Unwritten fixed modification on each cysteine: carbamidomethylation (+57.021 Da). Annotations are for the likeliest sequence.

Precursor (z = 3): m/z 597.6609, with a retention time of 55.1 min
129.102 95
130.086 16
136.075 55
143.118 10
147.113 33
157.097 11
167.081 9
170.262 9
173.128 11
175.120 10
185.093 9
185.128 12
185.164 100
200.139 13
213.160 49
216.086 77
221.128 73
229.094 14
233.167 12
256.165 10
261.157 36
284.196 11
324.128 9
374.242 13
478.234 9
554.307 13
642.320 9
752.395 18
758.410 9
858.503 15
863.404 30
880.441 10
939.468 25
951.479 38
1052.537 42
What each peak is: {"y1-H2O": 129.102, "y1-NH3": 130.086, "imm Y": 136.075, "y1": 147.113, "SP-CO internal": 157.097, "SP-H2O internal": 167.081, "SP internal": 185.093, "IA internal": 185.128, "a2": 185.164, "b2": 213.160, "IAA internal": 256.165, "y2": 261.157, "b3": 284.196, "y3": 374.242, "y6": 752.395, "y7": 880.441, "y8": 951.479, "y9": 1052.537}
Possible peptides:
  VIAASPSITAQNTYINK, 0.99
Error: +1.9 ppm | Share of listed intensity explained: 62% | Bonds covered: 9 of 16 | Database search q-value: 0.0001 | Protein's organism: Streptococcus mutans

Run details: The sample comes from Streptococcus mutans serotype C. Sample details: material: cytoplasmic membrane; medium: Terleckyj defined medium; genotype: srtA deletion. Cleavage enzyme: trypsin. Source instrument: Q Exactive HF.